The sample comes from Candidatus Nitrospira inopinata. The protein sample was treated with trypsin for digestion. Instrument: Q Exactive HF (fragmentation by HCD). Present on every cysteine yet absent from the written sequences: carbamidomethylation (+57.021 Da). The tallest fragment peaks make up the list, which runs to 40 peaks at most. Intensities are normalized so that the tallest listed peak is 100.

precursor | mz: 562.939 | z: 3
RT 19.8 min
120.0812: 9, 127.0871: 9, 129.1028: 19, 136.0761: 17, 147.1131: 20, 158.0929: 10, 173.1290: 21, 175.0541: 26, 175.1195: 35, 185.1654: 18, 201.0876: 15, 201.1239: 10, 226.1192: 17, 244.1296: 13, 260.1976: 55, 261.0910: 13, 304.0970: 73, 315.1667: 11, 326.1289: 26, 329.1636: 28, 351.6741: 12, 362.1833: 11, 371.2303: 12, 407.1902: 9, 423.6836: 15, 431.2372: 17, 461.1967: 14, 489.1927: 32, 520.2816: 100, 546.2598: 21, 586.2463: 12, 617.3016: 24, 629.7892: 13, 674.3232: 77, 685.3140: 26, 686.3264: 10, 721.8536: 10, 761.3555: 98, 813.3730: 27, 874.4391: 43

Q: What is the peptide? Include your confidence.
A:
  MGHYPVQLSGGEQQR	99%

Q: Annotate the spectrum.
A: 761.3555 y7, 674.3232 y6, 874.4391 y8, 175.1195 y1, 489.1927 b4, 813.3730 b7, 326.1289 b3, 685.3140 b6, 617.3016 y5, 173.1290 LS-CO internal, 431.2372 y3, 136.0761 imm Y, 461.1967 a4, 586.2463 b5, 315.1667 LSGG internal, 201.1239 LS internal, 158.0929 y1-NH3, 407.1902 b7++

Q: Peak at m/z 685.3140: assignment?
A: It is b6 at m/z 685.3140: the first 6 residues (MGHYPV), charge 1+.

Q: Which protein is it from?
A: Putative transporter subunit: ATP-binding component of ABC superfamily (ybbA, A0A0S4KND0), residues 133 to 147.

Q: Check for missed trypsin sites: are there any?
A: There are none.